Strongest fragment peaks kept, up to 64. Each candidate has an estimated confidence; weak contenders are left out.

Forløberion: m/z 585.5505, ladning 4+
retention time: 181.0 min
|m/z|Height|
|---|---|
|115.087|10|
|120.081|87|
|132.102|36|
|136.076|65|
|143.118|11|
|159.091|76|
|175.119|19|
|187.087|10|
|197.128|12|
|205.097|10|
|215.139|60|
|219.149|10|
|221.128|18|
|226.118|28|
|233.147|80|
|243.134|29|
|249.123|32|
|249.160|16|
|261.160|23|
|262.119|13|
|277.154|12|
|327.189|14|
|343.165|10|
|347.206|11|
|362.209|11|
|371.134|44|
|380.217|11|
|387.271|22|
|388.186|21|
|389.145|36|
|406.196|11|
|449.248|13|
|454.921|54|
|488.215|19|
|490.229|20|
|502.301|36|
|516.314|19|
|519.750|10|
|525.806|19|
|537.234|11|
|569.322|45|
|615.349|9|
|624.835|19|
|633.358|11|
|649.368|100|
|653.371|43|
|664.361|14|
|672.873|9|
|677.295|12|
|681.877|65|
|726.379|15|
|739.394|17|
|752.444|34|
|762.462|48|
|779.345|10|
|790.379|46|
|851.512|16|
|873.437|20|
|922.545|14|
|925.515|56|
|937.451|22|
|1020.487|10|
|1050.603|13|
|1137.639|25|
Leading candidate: DSWVFGGIDPQSGAAVVHEIVR
Chance of being right: 0.99
Chemical formula: C105H159N29O32; Calculated monoisotopic mass: 2338.1706 Da; Mass error: +1.0 ppm; Explained intensity: 49%; Neutral mass: 2338.173 Da; Order not fixed by the main ion series: D1-W3, F5-I8, P10-Q11, G13-A14, I20-V21
Fragment annotation:
120.081 → immonium F
159.091 → immonium W
175.119 → y1
205.097 → int(FG)
215.139 → int(EI-CO)
226.118 → int(PQ)
243.134 → int(EI)
262.119 → int(FGG)
327.189 → y5²⁺
371.134 → b3-H2O
387.271 → y3
389.145 → b3
454.921 → y13³⁺
488.215 → b4
516.314 → y4
525.806 → y10²⁺
569.322 → y11²⁺
624.835 → y12-NH3²⁺
653.371 → y5
672.873 → y13-H2O²⁺
681.877 → y13²⁺
739.394 → y14²⁺
752.444 → y6
851.512 → y7
922.545 → y8
1050.603 → y10
1137.639 → y11

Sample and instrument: Species of origin: Homo sapiens. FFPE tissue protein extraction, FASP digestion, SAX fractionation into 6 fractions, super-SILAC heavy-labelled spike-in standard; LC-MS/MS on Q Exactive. The sample: material: prostate tissue, FFPE radical prostatectomy; extract: whole cell protein extract, FASP digest; method: super-SILAC spike-in, SAX fractionation, Q Exactive. The digest was prepared with trypsin. The fragments were produced by HCD.